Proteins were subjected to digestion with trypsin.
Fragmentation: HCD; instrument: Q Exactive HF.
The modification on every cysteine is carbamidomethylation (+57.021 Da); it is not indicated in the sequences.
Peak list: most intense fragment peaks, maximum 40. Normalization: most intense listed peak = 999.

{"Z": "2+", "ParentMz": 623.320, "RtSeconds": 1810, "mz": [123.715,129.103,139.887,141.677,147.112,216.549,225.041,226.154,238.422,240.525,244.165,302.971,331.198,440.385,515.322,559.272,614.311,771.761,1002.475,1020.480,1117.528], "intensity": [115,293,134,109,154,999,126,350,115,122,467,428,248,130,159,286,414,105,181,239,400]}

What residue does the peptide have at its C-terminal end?
Lysine (K).

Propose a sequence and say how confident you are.
KPSDSTDLASPK
Probability: 99%
Competing matches: none close

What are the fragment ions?
y1-H2O 129.103, y1 147.112, b2 226.154, y2 244.165, y3 331.198, y5 515.322, y11^2+ 559.272, precursor-H2O^2+ 614.311, b10 1002.475, y10 1020.480, y11 1117.528

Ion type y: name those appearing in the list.
y1, y2, y3, y5, y10 and y11.

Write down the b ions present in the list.
b2 and b10.

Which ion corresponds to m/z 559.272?
m/z 559.272 corresponds to y11^2+, i.e. the last 11 residues (PSDSTDLASPK), charge 2+.

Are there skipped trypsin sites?
Zero missed sites.